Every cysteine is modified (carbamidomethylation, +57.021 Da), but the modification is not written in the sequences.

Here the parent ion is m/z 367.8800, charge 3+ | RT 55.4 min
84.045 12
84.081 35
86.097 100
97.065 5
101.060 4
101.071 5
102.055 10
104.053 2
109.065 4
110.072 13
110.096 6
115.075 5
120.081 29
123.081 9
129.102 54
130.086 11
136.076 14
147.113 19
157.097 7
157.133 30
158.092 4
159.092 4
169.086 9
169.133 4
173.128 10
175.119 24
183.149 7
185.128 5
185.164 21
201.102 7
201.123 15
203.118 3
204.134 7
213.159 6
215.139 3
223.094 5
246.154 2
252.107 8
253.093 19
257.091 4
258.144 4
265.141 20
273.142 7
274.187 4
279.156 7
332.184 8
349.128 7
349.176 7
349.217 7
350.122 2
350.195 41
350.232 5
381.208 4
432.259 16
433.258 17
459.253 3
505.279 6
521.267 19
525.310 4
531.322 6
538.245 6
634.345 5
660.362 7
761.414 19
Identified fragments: 147.11 [y1] | 531.32 [y4] | 660.36 [y5] | 761.41 [y6] | 381.21 [y6++] | 459.25 [y8++] | 185.13 [b2] | 129.10 [y1-H2O] | 130.09 [y1-NH3] | 157.13 [a2] | 258.14 [int GVT] | 84.05 [imm. E-H2O] | 84.08 [imm. K-NH3] | 86.10 [imm. L/I] | 102.06 [imm. E]
Proposed sequence: ALGVTEDRLK (confident, 99%)
Modifications: none
Chemical formula: C47H84N14O16
Calculated monoisotopic mass: 1100.6190 Da
Intensity explained: 41%
Bond coverage: 5 of 9
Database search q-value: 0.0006
From protein: Mitochondrial proton/calcium exchanger protein (Letm1, Q9Z2I0)

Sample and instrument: Sample origin: Mus musculus. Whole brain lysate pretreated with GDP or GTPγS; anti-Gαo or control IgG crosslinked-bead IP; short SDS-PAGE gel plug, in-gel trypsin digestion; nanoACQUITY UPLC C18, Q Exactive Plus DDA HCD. The sample: material: whole brain lysate immunoprecipitate; treatment: anti-Gαo IP, GTPγS; dose: 100 µM nucleotide; extract: gel plug in-gel tryptic digest. Protein cleavage by trypsin. Measurements were performed with Q Exactive Plus as the instrument.